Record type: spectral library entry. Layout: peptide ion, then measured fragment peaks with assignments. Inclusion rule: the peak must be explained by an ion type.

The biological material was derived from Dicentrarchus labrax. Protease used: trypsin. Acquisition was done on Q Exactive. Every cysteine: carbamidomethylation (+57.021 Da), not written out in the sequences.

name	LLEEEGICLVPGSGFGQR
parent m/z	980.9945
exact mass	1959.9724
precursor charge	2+
m/z       intensity Annotation
175.119   5         y(1)
187.071   2         internal-EG
199.180   6         a(2)
215.139   1         internal-LE-CO
227.175   6         b(2)
231.098   1         internal-EE-CO
241.081   4         internal-EE-H2O
243.133   5         internal-LE
246.127   2         internal-IC-CO
254.148   1         internal-VPG
259.092   6         internal-EE
274.121   4         internal-IC
316.114   2         internal-EEG
331.142   1         internal-GIC
356.216   3         b(3)
360.198   2         y(3)
370.123   2         internal-EEE-H2O
372.176   4         internal-LEE
373.188   1         internal-CLV
387.205   1         internal-ICL
388.134   3         internal-EEE
429.197   2         internal-EEGI
445.155   1         internal-EEEG
485.259   3         b(4)
486.272   1         internal-ICLV
501.218   2         internal-LEEE
564.288   3         y(5)
614.305   2         b(5)
643.329   1         a(6)
653.313   3         b(6)-H2O
671.323   6         b(6)
708.341   3         y(7)
756.411   2         a(7)
784.406   3         b(7)
787.381   1         y(8)-H2O
788.370   5         y(8)-NH3
805.394   100       y(8)
904.460   16        y(9)
944.435   3         b(8)
1017.545  9         y(10)
1057.520  2         b(9)
1160.552  1         y(11)-NH3
1177.577  26        y(11)
1290.662  6         y(12)
1347.681  12        y(13)
1476.722  4         y(14)
1605.752  2         y(15)
//
Confidence: high